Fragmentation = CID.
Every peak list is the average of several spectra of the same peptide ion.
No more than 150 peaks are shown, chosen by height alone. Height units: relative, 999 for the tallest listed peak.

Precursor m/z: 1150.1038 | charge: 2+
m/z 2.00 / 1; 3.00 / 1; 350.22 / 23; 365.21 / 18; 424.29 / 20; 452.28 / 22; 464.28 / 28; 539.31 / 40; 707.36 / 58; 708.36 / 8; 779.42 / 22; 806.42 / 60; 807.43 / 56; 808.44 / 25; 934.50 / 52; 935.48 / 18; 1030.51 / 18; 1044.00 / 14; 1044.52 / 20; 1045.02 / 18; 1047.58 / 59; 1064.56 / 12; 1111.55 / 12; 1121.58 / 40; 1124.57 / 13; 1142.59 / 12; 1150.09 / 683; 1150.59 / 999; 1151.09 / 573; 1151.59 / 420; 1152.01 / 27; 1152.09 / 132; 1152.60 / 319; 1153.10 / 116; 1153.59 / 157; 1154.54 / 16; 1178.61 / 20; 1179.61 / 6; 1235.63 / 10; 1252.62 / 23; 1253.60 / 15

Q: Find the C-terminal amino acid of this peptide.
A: K, lysine.

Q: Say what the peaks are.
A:
  365.21 y3+
  464.28 y4+
  779.42 y7+
  1064.56 y10+
  1121.58 y11+
  1252.62 y12+
  1044.00 y19++
  350.22 b3+
  707.36 b6+
  806.42 b7+
  934.50 b8+
  1047.58 b9+
  1178.61 b10+
  1235.63 b11+
  1150.09 precursor++
  708.36 b6+ isotope
  807.43 b7+ isotope
  808.44 b7+ 2nd isotope
  1044.52 y19++ isotope
  1045.02 y19++ 2nd isotope
  1150.59 precursor++ isotope
  1151.09 precursor++ 2nd isotope
  1151.59 precursor++ 3rd isotope
  1179.61 b10+ isotope
  1253.60 y12+ isotope

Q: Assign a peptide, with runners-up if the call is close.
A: {"IVHDELVQLMGGEVSDIVFAK": "99%"}

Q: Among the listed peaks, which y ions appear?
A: y3, y4, y7, y10, y11, y12 and y19.

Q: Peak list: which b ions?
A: b3, b6, b7, b8, b9, b10 and b11.

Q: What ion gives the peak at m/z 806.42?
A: The peak at m/z 806.42 is assigned to b7+, which represents the first 7 residues (IVHDELV), charge 1+.